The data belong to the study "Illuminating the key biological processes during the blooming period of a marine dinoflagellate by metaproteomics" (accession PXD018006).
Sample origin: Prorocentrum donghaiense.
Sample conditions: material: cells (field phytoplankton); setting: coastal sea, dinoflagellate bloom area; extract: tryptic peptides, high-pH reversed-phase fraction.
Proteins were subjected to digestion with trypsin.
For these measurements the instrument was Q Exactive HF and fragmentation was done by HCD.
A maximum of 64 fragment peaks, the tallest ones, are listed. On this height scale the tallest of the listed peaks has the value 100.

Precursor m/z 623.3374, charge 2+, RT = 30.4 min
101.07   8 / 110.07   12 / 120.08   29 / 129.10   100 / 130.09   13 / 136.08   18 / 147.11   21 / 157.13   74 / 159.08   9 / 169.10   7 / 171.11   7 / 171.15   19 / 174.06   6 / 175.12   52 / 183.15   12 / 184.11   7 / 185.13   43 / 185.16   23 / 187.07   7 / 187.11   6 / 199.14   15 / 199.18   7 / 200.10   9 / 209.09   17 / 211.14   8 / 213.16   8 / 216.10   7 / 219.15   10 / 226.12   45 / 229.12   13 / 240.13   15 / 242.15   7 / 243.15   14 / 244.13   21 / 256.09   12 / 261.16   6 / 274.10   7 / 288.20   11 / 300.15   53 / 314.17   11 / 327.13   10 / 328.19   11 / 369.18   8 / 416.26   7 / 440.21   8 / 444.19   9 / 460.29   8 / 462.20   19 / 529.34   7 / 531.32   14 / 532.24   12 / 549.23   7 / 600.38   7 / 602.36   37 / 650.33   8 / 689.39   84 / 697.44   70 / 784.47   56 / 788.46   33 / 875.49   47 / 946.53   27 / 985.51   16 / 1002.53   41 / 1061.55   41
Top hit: DKW(+31.99)SPALQIR (very likely)
Modifications: dioxidation on W3
Monoisotopic mass: 1244.6513 Da
Error: +7.1 ppm
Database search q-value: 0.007
Neutral mass: 1244.660 Da
Peak identities:
  175.12 y1
  288.20 y2
  416.26 y3
  529.34 y4
  600.38 y5
  697.44 y6
  784.47 y7
  1002.53 y8
  244.13 b2
  462.20 b3
  549.23 b4
  985.51 y8-NH3
  226.12 b2-H2O
  444.19 b3-H2O
  101.07 imm Q